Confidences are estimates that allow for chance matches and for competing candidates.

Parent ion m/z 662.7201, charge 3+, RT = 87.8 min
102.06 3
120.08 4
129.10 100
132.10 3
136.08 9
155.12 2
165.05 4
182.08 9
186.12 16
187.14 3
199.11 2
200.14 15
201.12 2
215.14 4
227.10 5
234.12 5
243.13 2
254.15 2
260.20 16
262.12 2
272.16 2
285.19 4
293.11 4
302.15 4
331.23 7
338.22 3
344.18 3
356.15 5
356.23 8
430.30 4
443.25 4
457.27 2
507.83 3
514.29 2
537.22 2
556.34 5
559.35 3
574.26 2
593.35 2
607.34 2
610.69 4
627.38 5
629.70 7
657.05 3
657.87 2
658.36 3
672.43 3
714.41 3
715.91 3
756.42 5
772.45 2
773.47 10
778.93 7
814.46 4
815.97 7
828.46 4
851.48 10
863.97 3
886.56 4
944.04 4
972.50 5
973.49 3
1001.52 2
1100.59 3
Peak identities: y1 at 132.10, y2 at 260.20, y3 at 331.23, y4 at 430.30, y5 at 559.35, y6 at 672.43, y7 at 773.47, y8 at 886.56, y9++ at 507.83, y13++ at 715.91, y14++ at 772.45, y15++ at 815.97, y16++ at 851.48, y17+++ at 610.69, y18++ at 944.04, y18+++ at 629.70, b3 at 285.19, b4 at 356.23, b6 at 556.34, b7 at 627.38, b8 at 756.42, b10 at 972.50, b11 at 1100.59, b12++ at 607.34, b13++ at 657.87, b14++ at 714.41, b15++ at 778.93, b16++ at 828.46, b17++ at 863.97, b4-H2O at 338.22, a2 at 129.10, precursor-NH3+++ at 657.05, internal GK at 186.12, internal IT-CO at 187.14, internal KA at 200.14, internal SL at 201.12, internal IT at 215.14, internal LE at 243.13, internal ASL-H2O at 254.15, internal ASL at 272.16, internal TLE at 344.18, E immonium at 102.06
Peptide call: VGKASLAETDKITLEVAKL (confidence 0.99)
Mods: none
Precursor mass error: -1.2 ppm
Backbone bonds with an ion: 17 of 18
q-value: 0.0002
Species: Homo sapiens
Measured neutral mass: 1985.138 Da

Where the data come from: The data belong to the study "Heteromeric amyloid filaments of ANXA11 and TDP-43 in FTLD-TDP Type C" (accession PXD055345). Source organism: Homo sapiens. Protease used: chymotrypsin. Mass spectrometer: Q Exactive Plus. Fragmentation method: HCD.